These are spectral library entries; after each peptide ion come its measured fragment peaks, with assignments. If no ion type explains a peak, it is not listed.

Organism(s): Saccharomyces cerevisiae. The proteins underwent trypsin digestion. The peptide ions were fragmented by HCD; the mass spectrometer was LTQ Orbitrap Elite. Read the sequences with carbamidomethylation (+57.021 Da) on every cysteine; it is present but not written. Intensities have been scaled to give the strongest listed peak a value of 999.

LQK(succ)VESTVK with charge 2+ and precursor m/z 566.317
m/z 130.088 (I=12) y1-NH3
m/z 147.113 (I=54) y1
m/z 201.125 (I=29) internal TV
m/z 214.157 (I=34) a2
m/z 225.124 (I=86) b2-NH3
m/z 242.150 (I=398) b2
m/z 246.183 (I=30) y2
m/z 357.178 (I=13) internal QK(succ)
m/z 434.262 (I=97) y4
m/z 445.741 (I=76) y7²⁺
m/z 470.261 (I=211) b3
m/z 500.770 (I=107) y8-H2O²⁺
m/z 501.264 (I=42) y8-NH3²⁺
m/z 509.775 (I=287) y8²⁺
m/z 557.311 (I=33) precursor-H2O²⁺
m/z 563.303 (I=194) y5
m/z 569.332 (I=49) b4
m/z 662.372 (I=439) y6
m/z 698.374 (I=16) b5
m/z 868.446 (I=25) b7-H2O
m/z 890.484 (I=999) y7
m/z 1001.511 (I=55) y8-NH3
m/z 1018.542 (I=97) y8
Est. probability: 0.90

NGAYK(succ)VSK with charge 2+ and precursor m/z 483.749
m/z 130.086 (I=55) y1-NH3
m/z 136.077 (I=141) imm Y
m/z 144.078 (I=59) a2
m/z 172.073 (I=329) b2
m/z 234.144 (I=334) y2
m/z 243.109 (I=340) b3
m/z 333.213 (I=270) y3
m/z 362.699 (I=208) y5²⁺
m/z 474.742 (I=283) precursor-H2O²⁺
m/z 561.325 (I=413) y4
m/z 617.260 (I=66) b5-NH3
m/z 724.388 (I=999) y5
m/z 795.421 (I=340) y6
m/z 852.443 (I=365) y7
Est. probability: 0.90

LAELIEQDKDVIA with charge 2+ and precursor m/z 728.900
m/z 185.129 (I=111) b2
m/z 203.139 (I=303) y2
m/z 314.171 (I=240) b3
m/z 427.258 (I=232) b4
m/z 540.344 (I=96) b5
m/z 578.297 (I=408) b10²⁺
m/z 627.841 (I=117) b11²⁺
m/z 779.426 (I=58) b7-H2O
m/z 788.417 (I=56) y7
m/z 917.446 (I=221) y8
m/z 1030.552 (I=204) y9
m/z 1155.582 (I=480) b10
m/z 1254.654 (I=999) b11
Est. probability: 0.99

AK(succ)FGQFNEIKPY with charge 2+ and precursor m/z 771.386
m/z 279.133 (I=965) y2
m/z 282.146 (I=96) b2-H2O
m/z 283.129 (I=72) b2-NH3
m/z 300.155 (I=722) b2
m/z 407.228 (I=454) y3
m/z 447.226 (I=173) b3
m/z 504.249 (I=94) b4
m/z 520.316 (I=71) y4
m/z 632.313 (I=65) b5
m/z 649.358 (I=42) y5
m/z 735.870 (I=65) y11²⁺
m/z 761.367 (I=39) b6-H2O
m/z 763.397 (I=151) y6
m/z 779.378 (I=63) b6
m/z 875.397 (I=29) b7-H2O
m/z 910.466 (I=163) y7
m/z 1004.447 (I=49) b8-H2O
m/z 1005.450 (I=85) b8-NH3
m/z 1022.458 (I=189) b8
m/z 1038.529 (I=94) y8
m/z 1095.549 (I=566) y9
m/z 1118.502 (I=103) b9-NH3
m/z 1135.540 (I=270) b9
m/z 1242.615 (I=999) y10
m/z 1246.622 (I=38) b10-NH3
m/z 1263.641 (I=153) b10
Est. probability: 0.90